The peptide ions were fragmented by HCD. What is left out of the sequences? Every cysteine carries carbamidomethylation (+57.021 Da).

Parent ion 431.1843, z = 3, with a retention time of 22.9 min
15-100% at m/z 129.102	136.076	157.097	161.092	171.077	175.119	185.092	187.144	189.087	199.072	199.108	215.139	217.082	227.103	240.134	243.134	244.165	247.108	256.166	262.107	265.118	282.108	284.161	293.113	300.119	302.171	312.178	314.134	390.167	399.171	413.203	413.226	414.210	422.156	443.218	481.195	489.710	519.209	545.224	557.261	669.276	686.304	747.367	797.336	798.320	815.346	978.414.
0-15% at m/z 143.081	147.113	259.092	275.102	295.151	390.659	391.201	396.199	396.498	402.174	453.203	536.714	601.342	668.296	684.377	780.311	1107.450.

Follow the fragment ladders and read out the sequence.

In neutral form, the 3+ precursor at m/z 431.1843 has a mass of 1290.531 Da.

y-ion ladder, read starting at the C-terminus, from H2O plus a proton (19.018):
y1 175.119: +156.101 = R
y2 312.178: +137.059 = H
y3 443.218: +131.040 = M
y4 557.261: +114.043 = N
y5 686.304: +129.043 = E
y6 815.346: +129.042 = E
y7 978.414: +163.068 = Y
y8 1107.450: +129.036 = E
End of the y ladder to MH+: 184.09 = a gap, perhaps P + S

b series, N-terminal residue first, counted from a proton (1.007):
b2 185.092: +184.085 = a gap, perhaps P + S
b3 314.134: +129.042 = E

Combined: <gap 184.085>EYEENMHR. These steps give only the mass of each gap.

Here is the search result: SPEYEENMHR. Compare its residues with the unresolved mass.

184.085: SP, 184.085 by calculation
Peptide mass: 1290.530 Da (calculated).

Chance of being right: 0.99
Peak labels:
immonium Y 136.08
a2 157.10
y1 175.12
b2 185.09
PE-CO internal 199.11
PE internal 227.10
EE internal 259.09
EY-CO internal 265.12
EY-H2O internal 275.10
EY internal 293.11
y2-NH3 295.15
y2 312.18
b3 314.13
PEY internal 390.17
y6-H2O 2+ 399.17
y9 3+ 402.17
EYE internal 422.16
y3 443.22
y7-NH3 2+ 481.20
y7 2+ 489.71
PEYE internal 519.21
y8-H2O 2+ 545.22
y4 557.26
y5-H2O 668.30
y5-NH3 669.28
y5 686.30
y6-H2O 797.34
y6-NH3 798.32
y6 815.35
y7 978.41
y8 1107.45